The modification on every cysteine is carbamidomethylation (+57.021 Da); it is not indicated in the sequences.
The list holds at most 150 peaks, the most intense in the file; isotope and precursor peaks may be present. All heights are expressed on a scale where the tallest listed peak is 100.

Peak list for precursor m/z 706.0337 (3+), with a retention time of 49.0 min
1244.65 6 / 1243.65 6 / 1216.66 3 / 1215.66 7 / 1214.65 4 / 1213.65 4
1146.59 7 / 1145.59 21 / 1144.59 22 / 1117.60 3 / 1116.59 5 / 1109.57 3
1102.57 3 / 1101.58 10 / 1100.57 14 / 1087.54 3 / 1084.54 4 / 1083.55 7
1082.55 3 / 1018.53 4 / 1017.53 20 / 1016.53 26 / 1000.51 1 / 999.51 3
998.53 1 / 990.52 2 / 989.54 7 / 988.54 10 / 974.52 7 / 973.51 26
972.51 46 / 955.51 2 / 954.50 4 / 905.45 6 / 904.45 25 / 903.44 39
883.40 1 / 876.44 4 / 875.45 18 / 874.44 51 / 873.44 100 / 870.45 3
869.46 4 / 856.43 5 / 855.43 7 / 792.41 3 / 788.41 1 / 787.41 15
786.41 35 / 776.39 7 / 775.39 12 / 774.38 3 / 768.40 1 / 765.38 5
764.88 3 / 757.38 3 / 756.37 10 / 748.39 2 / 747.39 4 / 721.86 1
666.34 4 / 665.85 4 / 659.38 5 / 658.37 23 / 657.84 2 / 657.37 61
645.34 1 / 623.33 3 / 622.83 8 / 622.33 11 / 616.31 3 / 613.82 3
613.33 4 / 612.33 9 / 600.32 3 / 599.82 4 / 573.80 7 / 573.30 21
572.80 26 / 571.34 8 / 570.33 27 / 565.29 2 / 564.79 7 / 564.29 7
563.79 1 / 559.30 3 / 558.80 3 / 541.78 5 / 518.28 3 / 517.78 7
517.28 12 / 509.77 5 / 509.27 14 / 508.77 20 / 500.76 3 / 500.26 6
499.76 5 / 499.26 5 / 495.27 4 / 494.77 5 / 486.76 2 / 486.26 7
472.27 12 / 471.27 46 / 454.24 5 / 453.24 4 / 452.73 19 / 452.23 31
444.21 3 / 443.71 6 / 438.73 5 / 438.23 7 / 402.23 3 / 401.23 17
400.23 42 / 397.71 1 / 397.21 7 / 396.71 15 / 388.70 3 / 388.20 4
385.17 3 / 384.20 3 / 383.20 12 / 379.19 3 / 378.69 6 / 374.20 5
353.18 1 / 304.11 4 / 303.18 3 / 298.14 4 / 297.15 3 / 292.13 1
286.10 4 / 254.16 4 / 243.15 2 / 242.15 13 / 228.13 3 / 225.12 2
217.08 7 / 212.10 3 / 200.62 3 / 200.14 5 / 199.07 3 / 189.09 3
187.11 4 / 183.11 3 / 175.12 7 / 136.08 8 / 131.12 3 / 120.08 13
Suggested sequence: FPRPNYQLQVSESVAPGAR
Conf.: confident
Modified residues: none
Calculated mass: 2115.0861 Da
Share of listed intensity explained: 88%
Backbone bonds with an ion: 13 of 18
Source protein: Protocadherin alpha-C2 (PCDHAC2, Q9Y5I4)
Precursor neutral mass: 2115.079 Da
Annotation: 120.08 [imm F]; 136.08 [imm Y]; 175.12 [y_1]; 187.11 [int. VS]; 189.09 [int. SE-CO]; 199.07 [int. SE-H2O]; 200.14 [int. QV-CO]; 200.62 [y_4^2+]; 212.10 [int. PN]; 217.08 [int. SE]; 228.13 [int. QV]; 242.15 [int. QL]; 243.15 [int. QL M+1]; 254.16 [int. PR]; 286.10 [int. SES-H2O]; 292.13 [int. YQ]; 297.15 [int. APGA]; 303.18 [y_3]; 304.11 [int. SES]; 383.20 [y_4-NH3]; 384.20 [y_4-NH3 M+1]; 388.20 [b_6^2+]; 388.70 [b_6^2+ M+1]; 400.23 [y_4]; 401.23 [y_4 M+1]; 402.23 [y_4 M+2]; 443.71 [b_7-NH3^2+]; 444.21 [b_7-NH3^2+ M+1]; 452.23 [b_7^2+]; 452.73 [b_7^2+ M+1]; 454.24 [y_5-NH3]; 471.27 [y_5]; 472.27 [y_5 M+1]; 500.26 [b_8-NH3^2+]; 500.76 [b_8-NH3^2+ M+1]; 508.77 [b_8^2+]; 509.27 [b_8^2+ M+1]; 509.77 [b_8^2+ M+2]; 541.78 [y_11-H2O^2+]; 563.79 [b_9-H2O^2+]; 564.29 [b_9-NH3^2+]; 564.79 [b_9-NH3^2+ M+1]; 565.29 [b_9-NH3^2+ M+2]; 570.33 [y_6]; 571.34 [y_6 M+1]; 572.80 [b_9^2+]; 573.30 [b_9^2+ M+1]; 573.80 [b_9^2+ M+2]; 612.33 [b_5]; 613.33 [b_5 M+1]; 613.82 [b_10-NH3^2+]; 622.33 [b_10^2+]; 622.83 [b_10^2+ M+1]; 623.33 [b_10^2+ M+2]; 657.37 [y_7]; 658.37 [y_7 M+1]; 659.38 [y_7 M+2]; 665.85 [b_11^2+]; 666.34 [b_11^2+ M+1]; 747.39 [a_6]; 748.39 [a_6 M+1]; 756.37 [int. PRPNYQ]; 757.38 [int. PRPNYQ M+1]; 764.88 [b_13-H2O^2+]; 765.38 [b_13-H2O^2+ M+1]; 768.40 [y_8-H2O]; 775.39 [b_6]; 776.39 [b_6 M+1]; 786.41 [y_8]; 787.41 [y_8 M+1]; 788.41 [y_8 M+2]; 855.43 [y_9-H2O]; 856.43 [y_9-H2O M+1]; 873.44 [y_9]; 874.44 [y_9 M+1]; 875.45 [a_7]; 876.44 [a_7 M+1]; 903.44 [b_7]; 904.45 [b_7 M+1]; 905.45 [b_7 M+2]; 954.50 [y_10-H2O]; 972.51 [y_10]; 973.51 [y_10 M+1]; 974.52 [y_10 M+2]; 988.54 [a_8]; 989.54 [a_8 M+1]; 998.53 [b_8-H2O]; 1016.53 [b_8]; 1017.53 [b_8 M+1]; 1018.53 [b_8 M+2]; 1082.55 [y_11-H2O]; 1083.55 [y_11-NH3]; 1084.54 [y_11-NH3 M+1]; 1100.57 [y_11]; 1101.58 [y_11 M+1]; 1116.59 [a_9]; 1117.60 [a_9 M+1]; 1144.59 [b_9]; 1145.59 [b_9 M+1]; 1146.59 [b_9 M+2]; 1213.65 [y_12]; 1214.65 [y_12 M+1]; 1215.66 [a_10]; 1216.66 [a_10 M+1]; 1243.65 [b_10]; 1244.65 [b_10 M+1]

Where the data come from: Sample species: Homo sapiens. Enzyme used for proteolysis: trypsin. Fragmentation: HCD.